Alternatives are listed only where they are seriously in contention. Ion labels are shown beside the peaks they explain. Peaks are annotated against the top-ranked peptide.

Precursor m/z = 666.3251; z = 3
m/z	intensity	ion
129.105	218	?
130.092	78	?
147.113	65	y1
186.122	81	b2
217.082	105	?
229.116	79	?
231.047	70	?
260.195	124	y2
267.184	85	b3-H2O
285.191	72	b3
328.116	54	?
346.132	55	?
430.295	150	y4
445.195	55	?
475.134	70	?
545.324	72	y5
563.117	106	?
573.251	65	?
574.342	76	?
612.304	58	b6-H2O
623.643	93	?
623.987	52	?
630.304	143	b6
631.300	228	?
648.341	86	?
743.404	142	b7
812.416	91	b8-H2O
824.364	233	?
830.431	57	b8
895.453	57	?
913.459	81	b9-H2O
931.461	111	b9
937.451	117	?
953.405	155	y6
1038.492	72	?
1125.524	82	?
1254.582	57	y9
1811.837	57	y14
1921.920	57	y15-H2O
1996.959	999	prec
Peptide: GKVESELSTIC[+305.0682]DGILK 0.90
PTMs: glutathionylation on C11
Calculated mass: 1995.9493 Da
Mass error: +2.1 ppm
Matched intensity: 56%
Bond coverage: 11 of 15
Measured neutral mass: 1995.953 Da
Residues whose order the peaks leave open: G1-K2, E4-E6, G13-I14

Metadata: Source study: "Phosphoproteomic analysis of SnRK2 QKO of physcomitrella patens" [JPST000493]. The study looks for phosphoproteins that act downstream of SnRK2 protein kinases in abscisic acid (ABA) signalling in the moss Physcomitrella patens. Phosphoproteomes of a SnRK2 quadruple knockout mutant were measured by label-free LC-MS/MS, presumably alongside wild type. The sample: organism: Physcomitrella patens. enzyme=trypsin. Instrument: TripleTOF 5600.